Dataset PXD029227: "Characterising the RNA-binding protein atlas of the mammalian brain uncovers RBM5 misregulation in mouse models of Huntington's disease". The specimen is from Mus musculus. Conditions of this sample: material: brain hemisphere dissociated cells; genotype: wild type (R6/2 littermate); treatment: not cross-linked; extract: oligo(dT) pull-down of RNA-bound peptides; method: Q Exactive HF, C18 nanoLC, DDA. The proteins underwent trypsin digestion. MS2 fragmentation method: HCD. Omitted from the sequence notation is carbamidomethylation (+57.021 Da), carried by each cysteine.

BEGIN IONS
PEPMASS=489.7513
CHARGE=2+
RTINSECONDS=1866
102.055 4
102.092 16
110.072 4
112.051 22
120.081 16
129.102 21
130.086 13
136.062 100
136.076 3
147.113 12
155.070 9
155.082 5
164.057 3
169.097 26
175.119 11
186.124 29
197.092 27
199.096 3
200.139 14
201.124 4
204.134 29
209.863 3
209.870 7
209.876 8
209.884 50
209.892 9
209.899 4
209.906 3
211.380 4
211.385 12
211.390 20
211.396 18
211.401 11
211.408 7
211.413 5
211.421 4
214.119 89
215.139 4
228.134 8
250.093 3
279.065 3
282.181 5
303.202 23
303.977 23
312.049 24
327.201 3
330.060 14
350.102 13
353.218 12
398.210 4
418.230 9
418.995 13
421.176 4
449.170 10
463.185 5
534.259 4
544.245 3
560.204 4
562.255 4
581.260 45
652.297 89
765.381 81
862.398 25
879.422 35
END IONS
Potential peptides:
1. VNLAM[Dioxidation]DVGK 0.90
Error: +2.9 ppm
Intensity explained: 53%
Bond coverage: 8 of 8
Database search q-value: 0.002
Protein: Pyruvate kinase PKM (Pkm, P52480)
Position in protein: 490-498
Organism: Mus musculus
Neutral mass: 977.488 Da
Assignments: y1-H2O (129.102) | y1-NH3 (130.086) | y1 (147.113) | a2 (186.124) | b2-NH3 (197.092) | int. NL-CO (200.139) | y2 (204.134) | b2 (214.119) | int. NL (228.134) | int. M[Dioxidation]D (279.065) | y3 (303.202) | b3 (327.201) | int. AM[Dioxidation]D (350.102) | y4 (418.230) | int. AM[Dioxidation]DV (449.170) | int. LAM[Dioxidation]D (463.185) | b5-NH3 (544.245) | y5 (581.260) | y6 (652.297) | y7 (765.381) | y8-NH3 (862.398) | y8 (879.422)